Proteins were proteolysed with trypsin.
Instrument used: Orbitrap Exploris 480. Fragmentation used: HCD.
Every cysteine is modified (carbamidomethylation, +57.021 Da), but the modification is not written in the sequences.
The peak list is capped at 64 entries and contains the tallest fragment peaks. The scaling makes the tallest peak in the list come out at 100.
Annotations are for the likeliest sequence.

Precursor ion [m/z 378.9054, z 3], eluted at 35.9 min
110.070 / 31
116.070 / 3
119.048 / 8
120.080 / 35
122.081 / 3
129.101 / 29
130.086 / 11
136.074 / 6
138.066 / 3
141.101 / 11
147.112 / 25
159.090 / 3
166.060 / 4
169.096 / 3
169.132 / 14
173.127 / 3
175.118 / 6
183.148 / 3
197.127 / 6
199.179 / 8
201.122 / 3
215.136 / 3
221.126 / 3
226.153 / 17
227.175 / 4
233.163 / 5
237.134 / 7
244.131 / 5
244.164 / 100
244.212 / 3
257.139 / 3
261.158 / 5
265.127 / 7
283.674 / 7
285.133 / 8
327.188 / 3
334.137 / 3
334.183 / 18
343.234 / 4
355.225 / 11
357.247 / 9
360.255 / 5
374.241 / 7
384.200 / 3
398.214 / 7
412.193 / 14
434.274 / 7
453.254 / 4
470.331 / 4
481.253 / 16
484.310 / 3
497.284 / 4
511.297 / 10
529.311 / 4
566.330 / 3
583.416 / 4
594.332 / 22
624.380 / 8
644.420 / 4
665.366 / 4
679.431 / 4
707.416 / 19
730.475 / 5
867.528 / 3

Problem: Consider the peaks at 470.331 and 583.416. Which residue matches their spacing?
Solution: The gap comes to 113.085. The residue that fits is leucine or isoleucine (L/I), residue mass 113.084.

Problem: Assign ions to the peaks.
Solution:
110.070	H immonium
120.080	F immonium
129.101	y1-18
130.086	y1-17
141.101	a2
147.112	y1
169.096	b2
169.132	int PV-28
197.127	int PV
199.179	int LI-28
226.153	y2-18
227.175	int LI
233.163	int FL-28
237.134	int VH
244.164	y2
257.139	int HF-28
261.158	int FL
285.133	int HF
334.183	int PVH
355.225	y9^3
357.247	y3
374.241	int FLI
384.200	int VHF
398.214	int HFL
434.274	y7^2
470.331	y4
481.253	int PVHF
497.284	int VHFL
511.297	int HFLI
583.416	y5
594.332	int PVHFL
665.366	b6
707.416	int PVHFLI
730.475	y6
867.528	y7

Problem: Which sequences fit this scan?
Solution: APVHFLIIPK
P(correct): 0.99